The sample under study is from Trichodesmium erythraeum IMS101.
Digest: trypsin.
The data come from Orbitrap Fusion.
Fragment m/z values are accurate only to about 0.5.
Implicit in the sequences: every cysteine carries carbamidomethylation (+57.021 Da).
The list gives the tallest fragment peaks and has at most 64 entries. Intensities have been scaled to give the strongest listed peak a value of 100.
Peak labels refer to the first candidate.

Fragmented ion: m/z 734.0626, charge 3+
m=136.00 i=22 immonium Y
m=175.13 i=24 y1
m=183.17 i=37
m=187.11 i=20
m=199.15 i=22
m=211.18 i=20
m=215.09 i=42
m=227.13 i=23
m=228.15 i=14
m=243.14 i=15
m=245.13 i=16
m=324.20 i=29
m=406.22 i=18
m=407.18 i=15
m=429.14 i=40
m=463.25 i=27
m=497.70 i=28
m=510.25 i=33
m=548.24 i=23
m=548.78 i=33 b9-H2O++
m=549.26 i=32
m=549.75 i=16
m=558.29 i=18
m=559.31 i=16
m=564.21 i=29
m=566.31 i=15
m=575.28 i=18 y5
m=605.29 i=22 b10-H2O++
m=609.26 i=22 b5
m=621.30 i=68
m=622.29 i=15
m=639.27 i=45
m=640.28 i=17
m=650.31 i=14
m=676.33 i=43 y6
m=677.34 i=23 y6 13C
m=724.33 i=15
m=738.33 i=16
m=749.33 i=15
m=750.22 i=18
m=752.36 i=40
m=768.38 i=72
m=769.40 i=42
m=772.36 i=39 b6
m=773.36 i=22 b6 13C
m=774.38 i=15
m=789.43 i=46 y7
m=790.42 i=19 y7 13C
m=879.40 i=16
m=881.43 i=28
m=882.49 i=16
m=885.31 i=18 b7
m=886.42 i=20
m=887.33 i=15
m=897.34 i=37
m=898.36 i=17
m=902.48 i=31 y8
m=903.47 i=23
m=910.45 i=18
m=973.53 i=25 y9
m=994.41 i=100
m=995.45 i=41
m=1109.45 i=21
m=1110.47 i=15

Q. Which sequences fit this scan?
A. DRHAEYIQTLALLTASIER
Confidence: almost certain